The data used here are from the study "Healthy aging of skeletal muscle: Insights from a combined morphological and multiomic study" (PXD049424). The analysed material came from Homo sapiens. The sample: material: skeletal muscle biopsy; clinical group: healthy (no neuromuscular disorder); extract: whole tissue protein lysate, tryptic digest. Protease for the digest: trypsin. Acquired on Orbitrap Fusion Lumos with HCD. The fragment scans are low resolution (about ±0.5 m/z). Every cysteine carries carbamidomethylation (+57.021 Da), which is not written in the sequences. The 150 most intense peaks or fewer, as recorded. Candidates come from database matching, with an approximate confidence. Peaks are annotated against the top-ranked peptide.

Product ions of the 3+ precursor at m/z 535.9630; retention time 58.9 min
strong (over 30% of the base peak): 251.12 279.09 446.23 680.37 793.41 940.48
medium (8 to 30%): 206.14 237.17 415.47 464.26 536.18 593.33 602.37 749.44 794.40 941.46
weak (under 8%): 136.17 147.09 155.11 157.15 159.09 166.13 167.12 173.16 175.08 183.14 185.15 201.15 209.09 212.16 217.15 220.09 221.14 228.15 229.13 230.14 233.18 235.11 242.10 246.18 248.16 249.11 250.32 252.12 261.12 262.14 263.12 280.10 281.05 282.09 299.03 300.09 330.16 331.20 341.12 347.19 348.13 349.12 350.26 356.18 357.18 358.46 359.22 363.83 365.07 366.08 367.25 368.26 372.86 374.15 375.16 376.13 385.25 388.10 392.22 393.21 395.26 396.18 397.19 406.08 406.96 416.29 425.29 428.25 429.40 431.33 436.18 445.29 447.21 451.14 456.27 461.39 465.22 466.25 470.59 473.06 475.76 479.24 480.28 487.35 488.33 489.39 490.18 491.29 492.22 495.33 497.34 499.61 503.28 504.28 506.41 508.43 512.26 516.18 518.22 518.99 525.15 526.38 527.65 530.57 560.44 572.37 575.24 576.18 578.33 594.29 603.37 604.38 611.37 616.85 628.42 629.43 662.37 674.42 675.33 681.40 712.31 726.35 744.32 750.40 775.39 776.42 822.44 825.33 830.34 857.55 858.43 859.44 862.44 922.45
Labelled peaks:
147.09  y1
237.17  b2
246.18  y2
350.26  b3
446.23  b4-H2O
464.26  b4
465.22  b4 13C
487.35  y4
488.33  y4 13C
602.37  y5
603.37  y5 13C
675.33  b6
680.37  b12++
749.44  y6
750.40  y6 13C
Proposed peptide: VHINPNS[Dehydrated]LFDIQVK
Estimated probability: 0.90
Modified residues: dehydration on S7; Error: -0.2 ppm; Matched intensity: 21%; Bond coverage: 9 of 13; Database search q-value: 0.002; Protein's organism: Homo sapiens; Residues the ladder does not order: V1-H2, P5-N6, S7-L8, I11-Q12